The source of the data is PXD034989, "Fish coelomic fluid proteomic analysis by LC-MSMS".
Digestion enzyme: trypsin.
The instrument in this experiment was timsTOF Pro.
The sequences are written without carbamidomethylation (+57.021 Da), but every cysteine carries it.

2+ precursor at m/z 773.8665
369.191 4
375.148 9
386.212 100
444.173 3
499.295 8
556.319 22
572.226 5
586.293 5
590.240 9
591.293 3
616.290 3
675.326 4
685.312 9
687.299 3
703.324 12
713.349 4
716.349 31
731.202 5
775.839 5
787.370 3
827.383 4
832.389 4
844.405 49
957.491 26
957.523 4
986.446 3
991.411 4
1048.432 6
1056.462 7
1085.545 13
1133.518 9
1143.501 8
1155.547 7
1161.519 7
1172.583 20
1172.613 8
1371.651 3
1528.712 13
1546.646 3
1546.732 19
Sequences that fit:
1) SSAESQLQCGIPNR (confidence 0.99)
Elemental formula: C61H103N21O24S
Explained intensity: 83%
Cleavages seen: 8 of 13
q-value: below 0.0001
Source protein: trypsin (LOC113041663, A0A6P6J7B0)
Position in protein: 328-341
Neutral mass: 1545.718 Da
Fragment annotation:
386.212 → y3
844.405 → y7
716.349 → y6
957.491 → y8
556.319 → y5
1172.583 → y10
1546.732 → precursor
1085.545 → y9
703.324 → b7
375.148 → b4
1133.518 → a11
590.240 → b6
685.312 → b7-H2O
1143.501 → b11-H2O
499.295 → y4
1161.519 → b11
1155.547 → y10-NH3
1048.432 → b10
572.226 → b6-H2O
991.411 → b9
827.383 → y7-NH3
675.326 → a7
369.191 → y3-NH3
444.173 → b5-H2O